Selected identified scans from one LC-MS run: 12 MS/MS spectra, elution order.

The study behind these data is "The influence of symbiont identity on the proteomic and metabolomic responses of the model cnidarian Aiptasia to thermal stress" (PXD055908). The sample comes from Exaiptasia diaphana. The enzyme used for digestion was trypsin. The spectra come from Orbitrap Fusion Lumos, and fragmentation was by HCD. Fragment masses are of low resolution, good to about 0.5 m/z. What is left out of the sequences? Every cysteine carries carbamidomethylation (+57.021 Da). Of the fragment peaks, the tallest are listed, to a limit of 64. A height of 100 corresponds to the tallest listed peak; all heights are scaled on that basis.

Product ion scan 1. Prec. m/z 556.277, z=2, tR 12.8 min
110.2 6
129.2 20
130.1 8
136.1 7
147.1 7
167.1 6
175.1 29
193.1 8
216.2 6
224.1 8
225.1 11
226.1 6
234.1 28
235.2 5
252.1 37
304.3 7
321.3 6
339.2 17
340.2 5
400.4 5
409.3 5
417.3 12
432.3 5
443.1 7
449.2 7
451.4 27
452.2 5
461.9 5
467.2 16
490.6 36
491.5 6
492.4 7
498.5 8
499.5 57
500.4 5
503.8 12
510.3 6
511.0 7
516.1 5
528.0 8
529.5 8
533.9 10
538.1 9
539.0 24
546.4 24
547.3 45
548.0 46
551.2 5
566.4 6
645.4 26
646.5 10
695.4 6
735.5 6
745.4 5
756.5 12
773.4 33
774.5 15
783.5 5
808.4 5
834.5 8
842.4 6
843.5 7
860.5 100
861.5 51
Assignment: GGHSQVELER, very strong
Intensity explained: 61%; Bond coverage: 9 of 9
Annotation:
110.2 6 imm(H)
129.2 20 n/a
130.1 8 n/a
136.1 7 n/a
147.1 7 n/a
167.1 6 n/a
175.1 29 y1
193.1 8 n/a
216.2 6 n/a
224.1 8 a3
225.1 11 n/a
226.1 6 n/a
234.1 28 b3-H2O
235.2 5 n/a
252.1 37 b3
304.3 7 y2
321.3 6 b4-H2O
339.2 17 b4
340.2 5 n/a
400.4 5 n/a
409.3 5 n/a
417.3 12 y3
432.3 5 n/a
443.1 7 n/a
449.2 7 b5-H2O
451.4 27 n/a
452.2 5 n/a
461.9 5 n/a
467.2 16 b5
490.6 36 n/a
491.5 6 n/a
492.4 7 n/a
498.5 8 n/a
499.5 57 y8^2+
500.4 5 n/a
503.8 12 n/a
510.3 6 n/a
511.0 7 n/a
516.1 5 n/a
528.0 8 y9^2+
529.5 8 n/a
533.9 10 n/a
538.1 9 n/a
539.0 24 n/a
546.4 24 y4
547.3 45 parent-H2O^2+
548.0 46 n/a
551.2 5 n/a
566.4 6 b6
645.4 26 y5
646.5 10 y5 M+1
695.4 6 b7
735.5 6 n/a
745.4 5 n/a
756.5 12 y6-NH3
773.4 33 y6
774.5 15 y6 M+1
783.5 5 n/a
808.4 5 b8
834.5 8 n/a
842.4 6 y7-H2O
843.5 7 y7-NH3
860.5 100 y7
861.5 51 y7 M+1

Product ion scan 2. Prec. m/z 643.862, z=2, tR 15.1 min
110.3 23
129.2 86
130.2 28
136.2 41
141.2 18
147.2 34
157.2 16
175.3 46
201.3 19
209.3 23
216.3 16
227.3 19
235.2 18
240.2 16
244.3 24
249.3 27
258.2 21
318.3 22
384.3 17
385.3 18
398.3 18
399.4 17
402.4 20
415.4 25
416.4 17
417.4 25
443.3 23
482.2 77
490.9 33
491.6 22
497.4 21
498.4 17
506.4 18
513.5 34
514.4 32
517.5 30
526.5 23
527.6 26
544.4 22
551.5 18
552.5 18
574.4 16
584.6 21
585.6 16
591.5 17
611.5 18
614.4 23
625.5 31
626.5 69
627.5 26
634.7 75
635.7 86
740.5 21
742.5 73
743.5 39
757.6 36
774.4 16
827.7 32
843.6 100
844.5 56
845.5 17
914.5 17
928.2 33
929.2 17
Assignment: KLRDAEQALSR, strong
Intensity explained: 16%; Bond coverage: 4 of 10
Annotation:
110.3 23 n/a
129.2 86 n/a
130.2 28 n/a
136.2 41 n/a
141.2 18 n/a
147.2 34 n/a
157.2 16 y1-H2O
175.3 46 y1
201.3 19 n/a
209.3 23 n/a
216.3 16 n/a
227.3 19 n/a
235.2 18 n/a
240.2 16 n/a
244.3 24 n/a
249.3 27 n/a
258.2 21 n/a
318.3 22 n/a
384.3 17 n/a
385.3 18 n/a
398.3 18 b3
399.4 17 n/a
402.4 20 n/a
415.4 25 n/a
416.4 17 n/a
417.4 25 n/a
443.3 23 n/a
482.2 77 n/a
490.9 33 n/a
491.6 22 n/a
497.4 21 n/a
498.4 17 n/a
506.4 18 n/a
513.5 34 b4 or b9^2+
514.4 32 n/a
517.5 30 n/a
526.5 23 n/a
527.6 26 n/a
544.4 22 n/a
551.5 18 n/a
552.5 18 n/a
574.4 16 y5
584.6 21 n/a
585.6 16 n/a
591.5 17 n/a
611.5 18 n/a
614.4 23 n/a
625.5 31 n/a
626.5 69 n/a
627.5 26 n/a
634.7 75 parent-H2O^2+
635.7 86 parent-NH3^2+
740.5 21 n/a
742.5 73 n/a
743.5 39 n/a
757.6 36 n/a
774.4 16 y7
827.7 32 n/a
843.6 100 n/a
844.5 56 n/a
845.5 17 n/a
914.5 17 n/a
928.2 33 n/a
929.2 17 n/a

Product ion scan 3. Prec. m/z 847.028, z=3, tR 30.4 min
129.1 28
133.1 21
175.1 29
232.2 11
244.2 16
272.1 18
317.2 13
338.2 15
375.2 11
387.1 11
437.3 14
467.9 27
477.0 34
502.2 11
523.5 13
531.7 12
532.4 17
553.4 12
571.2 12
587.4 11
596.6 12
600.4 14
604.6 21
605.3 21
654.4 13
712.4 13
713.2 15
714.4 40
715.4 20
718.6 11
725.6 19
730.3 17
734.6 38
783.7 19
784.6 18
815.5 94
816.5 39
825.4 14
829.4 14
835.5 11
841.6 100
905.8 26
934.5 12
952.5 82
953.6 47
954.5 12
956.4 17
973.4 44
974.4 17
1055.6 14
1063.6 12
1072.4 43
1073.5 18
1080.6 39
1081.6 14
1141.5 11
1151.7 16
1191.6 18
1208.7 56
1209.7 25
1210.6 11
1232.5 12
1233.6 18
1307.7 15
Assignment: (pyro)-QCDDNNKDVCVGAQHTNYVYR, very strong
Intensity explained: 72%; Bond coverage: 18 of 20
Annotation:
129.1 28 n/a
133.1 21 n/a
175.1 29 y1
232.2 11 n/a
244.2 16 a2
272.1 18 b2
317.2 13 n/a
338.2 15 y2
375.2 11 n/a
387.1 11 b3
437.3 14 y3
467.9 27 n/a
477.0 34 y7^2+
502.2 11 b4
523.5 13 n/a
531.7 12 n/a
532.4 17 n/a
553.4 12 n/a
571.2 12 n/a
587.4 11 n/a
596.6 12 n/a
600.4 14 y4
604.6 21 n/a
605.3 21 n/a
654.4 13 y11^2+
712.4 13 n/a
713.2 15 b6-NH3
714.4 40 y5
715.4 20 y5 M+1
718.6 11 y18^3+
725.6 19 n/a
730.3 17 b6 or b13^2+
734.6 38 y12^2+
783.7 19 n/a
784.6 18 n/a
815.5 94 y6
816.5 39 y6 M+1
825.4 14 n/a
829.4 14 n/a
835.5 11 n/a
841.6 100 y14^2+
905.8 26 y15^2+
934.5 12 y7-H2O
952.5 82 y7
953.6 47 y7 M+1
954.5 12 n/a
956.4 17 b8-NH3
973.4 44 b8
974.4 17 b8 M+1
1055.6 14 n/a
1063.6 12 y8-NH3
1072.4 43 b9
1073.5 18 b9 M+1
1080.6 39 y8
1081.6 14 y8 M+1
1141.5 11 n/a
1151.7 16 y9
1191.6 18 y10-NH3
1208.7 56 y10
1209.7 25 y10 M+1
1210.6 11 n/a
1232.5 12 b10
1233.6 18 n/a
1307.7 15 y11

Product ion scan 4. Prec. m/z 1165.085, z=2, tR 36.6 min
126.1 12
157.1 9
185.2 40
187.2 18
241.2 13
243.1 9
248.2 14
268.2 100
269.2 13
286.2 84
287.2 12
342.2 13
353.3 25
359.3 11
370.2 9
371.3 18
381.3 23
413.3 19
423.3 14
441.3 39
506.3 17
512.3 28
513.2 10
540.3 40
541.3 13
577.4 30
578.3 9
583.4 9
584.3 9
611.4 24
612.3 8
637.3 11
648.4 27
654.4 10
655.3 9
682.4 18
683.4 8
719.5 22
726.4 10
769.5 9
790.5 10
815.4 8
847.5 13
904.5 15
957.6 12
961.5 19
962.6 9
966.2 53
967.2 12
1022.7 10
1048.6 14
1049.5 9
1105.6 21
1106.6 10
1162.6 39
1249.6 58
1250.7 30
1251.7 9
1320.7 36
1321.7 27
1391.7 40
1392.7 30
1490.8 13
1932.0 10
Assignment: LATIPTGGGAVAASGGSGGGAAAAEETK, very strong
Intensity explained: 66%; Bond coverage: 20 of 27
Annotation:
126.1 12 n/a
157.1 9 a2
185.2 40 b2
187.2 18 n/a
241.2 13 n/a
243.1 9 n/a
248.2 14 y2
268.2 100 b3-H2O
269.2 13 n/a
286.2 84 b3
287.2 12 n/a
342.2 13 n/a
353.3 25 n/a
359.3 11 y3-H2O
370.2 9 n/a
371.3 18 a4
381.3 23 b4-H2O
413.3 19 n/a
423.3 14 n/a
441.3 39 n/a
506.3 17 y4
512.3 28 n/a
513.2 10 n/a
540.3 40 n/a
541.3 13 n/a
577.4 30 y5
578.3 9 y5 M+1
583.4 9 n/a
584.3 9 n/a
611.4 24 n/a
612.3 8 n/a
637.3 11 n/a
648.4 27 y6
654.4 10 b7
655.3 9 n/a
682.4 18 n/a
683.4 8 n/a
719.5 22 y7
726.4 10 n/a
769.5 9 n/a
790.5 10 y8
815.4 8 n/a
847.5 13 y9
904.5 15 y10
957.6 12 n/a
961.5 19 y11
962.6 9 y11 M+1
966.2 53 y24^2+
967.2 12 n/a
1022.7 10 y25^2+
1048.6 14 y12
1049.5 9 y12 M+1
1105.6 21 y13
1106.6 10 y13 M+1
1162.6 39 y14
1249.6 58 y15
1250.7 30 y15 M+1
1251.7 9 n/a
1320.7 36 y16
1321.7 27 y16 M+1
1391.7 40 y17
1392.7 30 y17 M+1
1490.8 13 y18
1932.0 10 n/a

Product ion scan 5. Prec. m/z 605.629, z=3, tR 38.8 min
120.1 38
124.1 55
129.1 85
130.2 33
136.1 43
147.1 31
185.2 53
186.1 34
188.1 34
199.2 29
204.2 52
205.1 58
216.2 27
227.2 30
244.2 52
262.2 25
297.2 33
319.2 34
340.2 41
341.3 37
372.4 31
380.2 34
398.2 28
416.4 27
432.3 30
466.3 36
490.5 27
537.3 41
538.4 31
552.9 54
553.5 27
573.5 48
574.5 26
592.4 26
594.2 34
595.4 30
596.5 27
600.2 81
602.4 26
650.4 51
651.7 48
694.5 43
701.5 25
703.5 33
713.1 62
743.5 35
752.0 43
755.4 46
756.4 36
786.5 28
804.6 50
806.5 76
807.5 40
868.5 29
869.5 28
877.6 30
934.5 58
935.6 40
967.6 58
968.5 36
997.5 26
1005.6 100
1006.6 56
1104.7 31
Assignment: NEFPELLNDPKCNPK, strong
Intensity explained: 17%; Bond coverage: 4 of 14
Annotation:
120.1 38 imm(F)
124.1 55 n/a
129.1 85 y1-H2O
130.2 33 n/a
136.1 43 n/a
147.1 31 y1
185.2 53 n/a
186.1 34 n/a
188.1 34 n/a
199.2 29 n/a
204.2 52 n/a
205.1 58 n/a
216.2 27 a2
227.2 30 y2-NH3 or b2-NH3
244.2 52 y2
262.2 25 n/a
297.2 33 n/a
319.2 34 n/a
340.2 41 y3-H2O
341.3 37 n/a
372.4 31 n/a
380.2 34 n/a
398.2 28 n/a
416.4 27 n/a
432.3 30 n/a
466.3 36 n/a
490.5 27 n/a
537.3 41 n/a
538.4 31 n/a
552.9 54 n/a
553.5 27 n/a
573.5 48 n/a
574.5 26 n/a
592.4 26 n/a
594.2 34 n/a
595.4 30 n/a
596.5 27 n/a
600.2 81 n/a
602.4 26 n/a
650.4 51 n/a
651.7 48 n/a
694.5 43 n/a
701.5 25 n/a
703.5 33 n/a
713.1 62 y12^2+
743.5 35 y6
752.0 43 n/a
755.4 46 n/a
756.4 36 n/a
786.5 28 b13^2+ or y13^2+
804.6 50 n/a
806.5 76 n/a
807.5 40 n/a
868.5 29 n/a
869.5 28 n/a
877.6 30 n/a
934.5 58 n/a
935.6 40 n/a
967.6 58 n/a
968.5 36 n/a
997.5 26 n/a
1005.6 100 n/a
1006.6 56 n/a
1104.7 31 n/a

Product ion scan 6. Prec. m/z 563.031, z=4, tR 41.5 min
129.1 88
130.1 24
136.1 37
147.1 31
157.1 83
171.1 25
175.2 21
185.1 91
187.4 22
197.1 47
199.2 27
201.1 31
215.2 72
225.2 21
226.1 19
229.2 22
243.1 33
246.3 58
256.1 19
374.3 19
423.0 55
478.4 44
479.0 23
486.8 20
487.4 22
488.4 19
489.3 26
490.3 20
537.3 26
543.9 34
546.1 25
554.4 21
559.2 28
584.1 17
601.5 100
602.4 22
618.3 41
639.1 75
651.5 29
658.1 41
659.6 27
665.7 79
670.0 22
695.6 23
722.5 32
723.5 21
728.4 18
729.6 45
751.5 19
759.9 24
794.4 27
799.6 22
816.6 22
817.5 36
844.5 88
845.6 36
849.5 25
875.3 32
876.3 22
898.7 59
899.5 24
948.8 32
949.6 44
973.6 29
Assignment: ALAPTYDQLGEAYKHTEDVK, very strong
Intensity explained: 32%; Bond coverage: 9 of 19
Annotation:
129.1 88 y1-H2O
130.1 24 n/a
136.1 37 imm(Y)
147.1 31 y1
157.1 83 a2
171.1 25 n/a
175.2 21 n/a
185.1 91 b2
187.4 22 n/a
197.1 47 n/a
199.2 27 n/a
201.1 31 n/a
215.2 72 n/a
225.2 21 n/a
226.1 19 n/a
229.2 22 y2-NH3
243.1 33 n/a
246.3 58 y2
256.1 19 b3
374.3 19 n/a
423.0 55 n/a
478.4 44 n/a
479.0 23 n/a
486.8 20 n/a
487.4 22 n/a
488.4 19 n/a
489.3 26 n/a
490.3 20 n/a
537.3 26 n/a
543.9 34 n/a
546.1 25 n/a
554.4 21 n/a
559.2 28 n/a
584.1 17 n/a
601.5 100 n/a
602.4 22 n/a
618.3 41 n/a
639.1 75 y11^2+
651.5 29 n/a
658.1 41 n/a
659.6 27 n/a
665.7 79 y17^3+
670.0 22 n/a
695.6 23 y12^2+
722.5 32 n/a
723.5 21 n/a
728.4 18 y6
729.6 45 n/a
751.5 19 n/a
759.9 24 n/a
794.4 27 n/a
799.6 22 n/a
816.6 22 n/a
817.5 36 n/a
844.5 88 n/a
845.6 36 n/a
849.5 25 n/a
875.3 32 n/a
876.3 22 n/a
898.7 59 y15^2+
899.5 24 n/a
948.8 32 y16^2+
949.6 44 n/a
973.6 29 b9

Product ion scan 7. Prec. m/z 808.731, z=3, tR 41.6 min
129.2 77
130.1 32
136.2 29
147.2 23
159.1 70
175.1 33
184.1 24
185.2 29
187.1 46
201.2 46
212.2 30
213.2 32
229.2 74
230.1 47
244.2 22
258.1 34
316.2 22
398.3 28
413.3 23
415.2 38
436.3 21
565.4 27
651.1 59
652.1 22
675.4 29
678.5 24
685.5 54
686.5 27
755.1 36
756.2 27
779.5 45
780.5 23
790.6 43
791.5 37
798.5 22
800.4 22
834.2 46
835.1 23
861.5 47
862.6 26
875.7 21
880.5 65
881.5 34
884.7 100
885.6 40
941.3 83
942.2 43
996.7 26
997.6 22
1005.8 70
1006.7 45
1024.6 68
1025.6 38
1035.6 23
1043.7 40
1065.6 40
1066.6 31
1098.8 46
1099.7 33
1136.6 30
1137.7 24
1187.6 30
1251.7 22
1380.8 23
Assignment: NNWEITSAKEDAGKTTLEFNR, very strong
Intensity explained: 50%; Bond coverage: 17 of 20
Annotation:
129.2 77 n/a
130.1 32 n/a
136.2 29 n/a
147.2 23 n/a
159.1 70 imm(W)
175.1 33 y1
184.1 24 n/a
185.2 29 n/a
187.1 46 n/a
201.2 46 a2
212.2 30 b2-NH3
213.2 32 n/a
229.2 74 b2
230.1 47 n/a
244.2 22 n/a
258.1 34 n/a
316.2 22 n/a
398.3 28 b3-NH3
413.3 23 n/a
415.2 38 b3
436.3 21 y3
565.4 27 y4
651.1 59 n/a
652.1 22 n/a
675.4 29 n/a
678.5 24 y5
685.5 54 n/a
686.5 27 n/a
755.1 36 y13^2+
756.2 27 n/a
779.5 45 y6
780.5 23 y6 M+1
790.6 43 y14^2+
791.5 37 n/a
798.5 22 n/a
800.4 22 n/a
834.2 46 y15^2+
835.1 23 n/a
861.5 47 n/a
862.6 26 n/a
875.7 21 y16-H2O^2+
880.5 65 y7
881.5 34 y7 M+1
884.7 100 y16^2+
885.6 40 n/a
941.3 83 y17^2+
942.2 43 n/a
996.7 26 y18-H2O^2+
997.6 22 n/a
1005.8 70 y18^2+
1006.7 45 n/a
1024.6 68 n/a
1025.6 38 n/a
1035.6 23 n/a
1043.7 40 n/a
1065.6 40 y9
1066.6 31 y9 M+1
1098.8 46 y19^2+
1099.7 33 n/a
1136.6 30 y10
1137.7 24 y10 M+1
1187.6 30 n/a
1251.7 22 y11
1380.8 23 y12

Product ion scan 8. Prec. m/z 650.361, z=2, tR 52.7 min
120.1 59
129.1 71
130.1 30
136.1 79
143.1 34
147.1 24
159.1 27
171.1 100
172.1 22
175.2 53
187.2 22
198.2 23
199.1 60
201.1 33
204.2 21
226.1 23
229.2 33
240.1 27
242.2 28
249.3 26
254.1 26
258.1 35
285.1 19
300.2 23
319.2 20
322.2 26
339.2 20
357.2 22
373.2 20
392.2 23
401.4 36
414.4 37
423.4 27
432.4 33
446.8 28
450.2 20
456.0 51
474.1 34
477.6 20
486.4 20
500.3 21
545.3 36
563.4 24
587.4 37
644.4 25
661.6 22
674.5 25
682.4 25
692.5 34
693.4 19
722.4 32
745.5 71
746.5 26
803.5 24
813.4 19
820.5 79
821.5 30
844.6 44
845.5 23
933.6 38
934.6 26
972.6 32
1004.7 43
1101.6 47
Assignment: VVEQVAEILDGK, very strong
Intensity explained: 35%; Bond coverage: 10 of 11
Annotation:
120.1 59 n/a
129.1 71 y1-H2O
130.1 30 n/a
136.1 79 n/a
143.1 34 n/a
147.1 24 y1
159.1 27 n/a
171.1 100 a2
172.1 22 n/a
175.2 53 n/a
187.2 22 y2-NH3
198.2 23 n/a
199.1 60 b2
201.1 33 n/a
204.2 21 y2
226.1 23 n/a
229.2 33 n/a
240.1 27 n/a
242.2 28 n/a
249.3 26 n/a
254.1 26 n/a
258.1 35 n/a
285.1 19 n/a
300.2 23 a3
319.2 20 y3
322.2 26 n/a
339.2 20 n/a
357.2 22 n/a
373.2 20 y7^2+
392.2 23 n/a
401.4 36 n/a
414.4 37 n/a
423.4 27 n/a
432.4 33 y4
446.8 28 n/a
450.2 20 n/a
456.0 51 b4
474.1 34 n/a
477.6 20 n/a
486.4 20 n/a
500.3 21 n/a
545.3 36 y5
563.4 24 n/a
587.4 37 n/a
644.4 25 n/a
661.6 22 n/a
674.5 25 y6
682.4 25 n/a
692.5 34 n/a
693.4 19 n/a
722.4 32 n/a
745.5 71 y7
746.5 26 y7 M+1
803.5 24 n/a
813.4 19 n/a
820.5 79 n/a
821.5 30 n/a
844.6 44 y8
845.5 23 y8 M+1
933.6 38 n/a
934.6 26 n/a
972.6 32 y9
1004.7 43 n/a
1101.6 47 y10

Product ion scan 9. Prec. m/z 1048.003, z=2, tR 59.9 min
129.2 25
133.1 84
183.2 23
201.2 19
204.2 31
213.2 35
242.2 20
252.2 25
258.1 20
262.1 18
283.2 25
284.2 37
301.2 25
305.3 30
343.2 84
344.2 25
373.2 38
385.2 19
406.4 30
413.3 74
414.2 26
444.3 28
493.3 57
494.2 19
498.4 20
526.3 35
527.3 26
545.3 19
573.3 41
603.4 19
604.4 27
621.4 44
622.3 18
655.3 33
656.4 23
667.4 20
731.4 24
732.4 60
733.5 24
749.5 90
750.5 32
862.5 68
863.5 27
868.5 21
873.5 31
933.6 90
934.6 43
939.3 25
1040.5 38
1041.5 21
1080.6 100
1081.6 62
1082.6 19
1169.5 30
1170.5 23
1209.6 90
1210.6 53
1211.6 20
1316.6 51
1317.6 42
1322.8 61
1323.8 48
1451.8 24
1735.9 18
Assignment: VTCPDAELEFAIQQSTTGK, very strong
Intensity explained: 58%; Bond coverage: 14 of 18
Annotation:
129.2 25 y1-H2O
133.1 84 n/a
183.2 23 b2-H2O
201.2 19 b2
204.2 31 y2
213.2 35 n/a
242.2 20 n/a
252.2 25 n/a
258.1 20 n/a
262.1 18 n/a
283.2 25 n/a
284.2 37 n/a
301.2 25 n/a
305.3 30 y3
343.2 84 b3-H2O
344.2 25 n/a
373.2 38 n/a
385.2 19 n/a
406.4 30 y4
413.3 74 n/a
414.2 26 n/a
444.3 28 n/a
493.3 57 y5
494.2 19 y5 M+1
498.4 20 n/a
526.3 35 n/a
527.3 26 n/a
545.3 19 a5
573.3 41 b5
603.4 19 y6-H2O
604.4 27 y6-NH3
621.4 44 y6
622.3 18 y6 M+1
655.3 33 n/a
656.4 23 n/a
667.4 20 n/a
731.4 24 y7-H2O
732.4 60 y7-NH3
733.5 24 y7-NH3 M+1
749.5 90 y7
750.5 32 y7 M+1
862.5 68 y8
863.5 27 y8 M+1
868.5 21 n/a
873.5 31 n/a
933.6 90 y9
934.6 43 y9 M+1
939.3 25 n/a
1040.5 38 n/a
1041.5 21 n/a
1080.6 100 y10
1081.6 62 y10 M+1
1082.6 19 n/a
1169.5 30 n/a
1170.5 23 n/a
1209.6 90 y11
1210.6 53 y11 M+1
1211.6 20 n/a
1316.6 51 n/a
1317.6 42 n/a
1322.8 61 y12
1323.8 48 y12 M+1
1451.8 24 y13
1735.9 18 n/a

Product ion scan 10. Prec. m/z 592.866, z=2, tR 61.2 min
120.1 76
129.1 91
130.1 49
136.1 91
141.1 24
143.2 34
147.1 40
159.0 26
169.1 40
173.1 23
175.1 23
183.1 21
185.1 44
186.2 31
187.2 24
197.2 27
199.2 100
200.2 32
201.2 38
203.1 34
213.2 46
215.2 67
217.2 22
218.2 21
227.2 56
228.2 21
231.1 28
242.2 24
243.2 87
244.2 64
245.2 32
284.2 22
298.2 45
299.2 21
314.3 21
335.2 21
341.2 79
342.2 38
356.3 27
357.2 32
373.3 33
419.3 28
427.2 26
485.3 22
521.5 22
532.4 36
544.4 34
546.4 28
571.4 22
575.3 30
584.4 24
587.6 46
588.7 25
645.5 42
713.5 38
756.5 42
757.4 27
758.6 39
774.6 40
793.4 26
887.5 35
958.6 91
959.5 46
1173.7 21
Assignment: LLAEILLNASK, strong
Intensity explained: 29%; Bond coverage: 7 of 10
Annotation:
120.1 76 n/a
129.1 91 y1-H2O
130.1 49 n/a
136.1 91 n/a
141.1 24 n/a
143.2 34 n/a
147.1 40 y1
159.0 26 n/a
169.1 40 n/a
173.1 23 n/a
175.1 23 n/a
183.1 21 n/a
185.1 44 n/a
186.2 31 n/a
187.2 24 n/a
197.2 27 n/a
199.2 100 a2
200.2 32 n/a
201.2 38 n/a
203.1 34 n/a
213.2 46 n/a
215.2 67 n/a
217.2 22 y2-NH3
218.2 21 n/a
227.2 56 b2
228.2 21 n/a
231.1 28 n/a
242.2 24 n/a
243.2 87 n/a
244.2 64 n/a
245.2 32 n/a
284.2 22 n/a
298.2 45 b3
299.2 21 n/a
314.3 21 y6-H2O^2+
335.2 21 n/a
341.2 79 n/a
342.2 38 n/a
356.3 27 n/a
357.2 32 n/a
373.3 33 n/a
419.3 28 y4
427.2 26 b4
485.3 22 n/a
521.5 22 n/a
532.4 36 y5
544.4 34 n/a
546.4 28 n/a
571.4 22 n/a
575.3 30 n/a
584.4 24 n/a
587.6 46 n/a
588.7 25 n/a
645.5 42 y6
713.5 38 n/a
756.5 42 n/a
757.4 27 n/a
758.6 39 y7
774.6 40 n/a
793.4 26 n/a
887.5 35 y8
958.6 91 y9
959.5 46 y9 M+1
1173.7 21 n/a

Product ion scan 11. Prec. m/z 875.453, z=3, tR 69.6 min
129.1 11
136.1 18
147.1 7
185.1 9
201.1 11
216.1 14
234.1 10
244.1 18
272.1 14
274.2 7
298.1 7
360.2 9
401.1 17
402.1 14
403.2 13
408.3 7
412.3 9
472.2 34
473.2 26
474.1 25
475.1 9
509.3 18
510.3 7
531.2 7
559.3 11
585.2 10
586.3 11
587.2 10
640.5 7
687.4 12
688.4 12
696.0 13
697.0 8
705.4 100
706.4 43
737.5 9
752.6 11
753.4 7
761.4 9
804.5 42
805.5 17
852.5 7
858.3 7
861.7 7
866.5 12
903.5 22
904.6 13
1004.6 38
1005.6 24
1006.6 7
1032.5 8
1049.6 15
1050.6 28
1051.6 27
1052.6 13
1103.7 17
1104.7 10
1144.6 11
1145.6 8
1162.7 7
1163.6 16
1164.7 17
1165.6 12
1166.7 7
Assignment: NEDEDSVNKLYTLVTVVPVTNFK, very strong
Intensity explained: 52%; Bond coverage: 10 of 22
Annotation:
129.1 11 y1-H2O
136.1 18 imm(Y)
147.1 7 y1
185.1 9 n/a
201.1 11 n/a
216.1 14 a2
234.1 10 n/a
244.1 18 b2
272.1 14 n/a
274.2 7 n/a
298.1 7 n/a
360.2 9 n/a
401.1 17 n/a
402.1 14 n/a
403.2 13 n/a
408.3 7 y3
412.3 9 n/a
472.2 34 n/a
473.2 26 n/a
474.1 25 n/a
475.1 9 n/a
509.3 18 y4
510.3 7 y4 M+1
531.2 7 n/a
559.3 11 n/a
585.2 10 b5-H2O
586.3 11 n/a
587.2 10 n/a
640.5 7 n/a
687.4 12 y6-H2O
688.4 12 n/a
696.0 13 b12-H2O^2+
697.0 8 n/a
705.4 100 y6
706.4 43 y6 M+1
737.5 9 n/a
752.6 11 b13-H2O^2+
753.4 7 n/a
761.4 9 b13^2+
804.5 42 y7
805.5 17 y7 M+1
852.5 7 n/a
858.3 7 n/a
861.7 7 n/a
866.5 12 n/a
903.5 22 y8
904.6 13 y8 M+1
1004.6 38 y9
1005.6 24 y9 M+1
1006.6 7 n/a
1032.5 8 n/a
1049.6 15 b19-H2O^2+
1050.6 28 n/a
1051.6 27 n/a
1052.6 13 n/a
1103.7 17 y10
1104.7 10 y10 M+1
1144.6 11 b10
1145.6 8 b10 M+1
1162.7 7 n/a
1163.6 16 n/a
1164.7 17 n/a
1165.6 12 n/a
1166.7 7 n/a

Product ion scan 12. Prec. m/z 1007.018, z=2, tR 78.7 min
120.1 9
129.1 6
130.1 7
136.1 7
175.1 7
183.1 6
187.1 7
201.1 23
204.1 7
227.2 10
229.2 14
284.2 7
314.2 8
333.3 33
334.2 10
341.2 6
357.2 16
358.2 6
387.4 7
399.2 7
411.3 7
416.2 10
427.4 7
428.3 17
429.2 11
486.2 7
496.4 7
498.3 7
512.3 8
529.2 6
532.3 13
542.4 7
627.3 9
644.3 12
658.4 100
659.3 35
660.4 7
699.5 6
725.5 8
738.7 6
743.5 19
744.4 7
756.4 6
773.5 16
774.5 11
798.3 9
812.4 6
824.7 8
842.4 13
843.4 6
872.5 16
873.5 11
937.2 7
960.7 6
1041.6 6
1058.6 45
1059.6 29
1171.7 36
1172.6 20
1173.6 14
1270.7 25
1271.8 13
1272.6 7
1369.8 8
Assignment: DIQATDVVIWVDPLDGTR, very strong
Intensity explained: 70%; Bond coverage: 13 of 17
Annotation:
120.1 9 n/a
129.1 6 n/a
130.1 7 n/a
136.1 7 n/a
175.1 7 y1
183.1 6 n/a
187.1 7 n/a
201.1 23 a2
204.1 7 n/a
227.2 10 n/a
229.2 14 b2
284.2 7 n/a
314.2 8 n/a
333.3 33 y3
334.2 10 n/a
341.2 6 n/a
357.2 16 b3
358.2 6 n/a
387.4 7 n/a
399.2 7 n/a
411.3 7 b4-NH3
416.2 10 n/a
427.4 7 n/a
428.3 17 b4
429.2 11 n/a
486.2 7 n/a
496.4 7 n/a
498.3 7 n/a
512.3 8 b5-NH3
529.2 6 b5
532.3 13 n/a
542.4 7 n/a
627.3 9 b6-NH3
644.3 12 b6
658.4 100 y6
659.3 35 y6 M+1
660.4 7 n/a
699.5 6 n/a
725.5 8 b7-H2O
738.7 6 n/a
743.5 19 b7
744.4 7 b7 M+1
756.4 6 y7-NH3
773.5 16 y7
774.5 11 y7 M+1
798.3 9 n/a
812.4 6 n/a
824.7 8 n/a
842.4 13 b8
843.4 6 b8 M+1
872.5 16 y8
873.5 11 y8 M+1
937.2 7 n/a
960.7 6 n/a
1041.6 6 y9-NH3
1058.6 45 y9
1059.6 29 y9 M+1
1171.7 36 y10
1172.6 20 y10 M+1
1173.6 14 n/a
1270.7 25 y11
1271.8 13 y11 M+1
1272.6 7 n/a
1369.8 8 y12